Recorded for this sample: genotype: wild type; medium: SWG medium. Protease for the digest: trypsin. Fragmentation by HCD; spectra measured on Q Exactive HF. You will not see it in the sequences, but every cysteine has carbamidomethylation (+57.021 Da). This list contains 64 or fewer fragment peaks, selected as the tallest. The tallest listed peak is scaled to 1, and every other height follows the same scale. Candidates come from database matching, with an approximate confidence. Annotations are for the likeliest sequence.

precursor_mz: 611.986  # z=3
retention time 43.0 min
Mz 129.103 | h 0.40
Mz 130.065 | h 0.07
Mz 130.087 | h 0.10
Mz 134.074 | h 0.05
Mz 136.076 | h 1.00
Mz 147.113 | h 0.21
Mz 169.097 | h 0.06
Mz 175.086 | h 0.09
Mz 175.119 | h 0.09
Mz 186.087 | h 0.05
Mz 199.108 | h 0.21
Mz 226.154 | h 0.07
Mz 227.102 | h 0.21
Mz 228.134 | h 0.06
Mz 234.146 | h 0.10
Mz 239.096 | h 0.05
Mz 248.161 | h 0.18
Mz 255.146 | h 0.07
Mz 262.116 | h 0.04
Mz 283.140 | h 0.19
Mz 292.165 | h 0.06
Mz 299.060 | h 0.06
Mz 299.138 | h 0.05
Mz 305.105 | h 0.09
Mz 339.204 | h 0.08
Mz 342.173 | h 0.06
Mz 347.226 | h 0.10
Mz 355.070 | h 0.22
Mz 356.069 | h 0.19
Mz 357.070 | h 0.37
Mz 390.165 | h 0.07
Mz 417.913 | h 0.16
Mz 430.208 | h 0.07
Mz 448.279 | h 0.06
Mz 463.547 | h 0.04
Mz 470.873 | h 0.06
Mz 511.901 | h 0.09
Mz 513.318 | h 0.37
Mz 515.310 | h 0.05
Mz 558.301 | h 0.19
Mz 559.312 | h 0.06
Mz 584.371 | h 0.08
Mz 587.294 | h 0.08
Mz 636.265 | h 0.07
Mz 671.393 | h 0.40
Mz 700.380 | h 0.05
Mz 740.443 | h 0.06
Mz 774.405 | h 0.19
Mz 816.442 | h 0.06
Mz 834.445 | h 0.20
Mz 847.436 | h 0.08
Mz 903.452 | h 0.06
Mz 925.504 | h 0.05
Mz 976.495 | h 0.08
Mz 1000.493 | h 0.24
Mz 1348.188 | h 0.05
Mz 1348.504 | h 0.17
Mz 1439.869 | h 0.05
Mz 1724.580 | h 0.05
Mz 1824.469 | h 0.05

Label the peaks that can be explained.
{"y1-H2O+": 129.103, "y1-NH3+": 130.087, "imm Y": 136.076, "y1+": 147.113, "b2+": 226.154, "y2+": 234.146, "int(PGQ)": 283.140, "y3+": 347.226, "int(YPE)": 390.165, "int(PGQF)": 430.208, "y4+": 448.279, "b5+": 558.301, "b6+": 671.393, "y6+": 774.405, "b7-H2O+": 816.442, "b7+": 834.445, "y7+": 903.452, "y8+": 1000.493}

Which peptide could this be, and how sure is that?
KPGQFLYPEYYTLSK - 99%

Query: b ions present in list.
b2, b5, b6 and b7.

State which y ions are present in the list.
y1, y2, y3, y4, y6, y7 and y8.

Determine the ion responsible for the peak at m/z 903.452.
At m/z 903.452 the ion is y7+, which denotes the last 7 residues (EYYTLSK), charge 1+.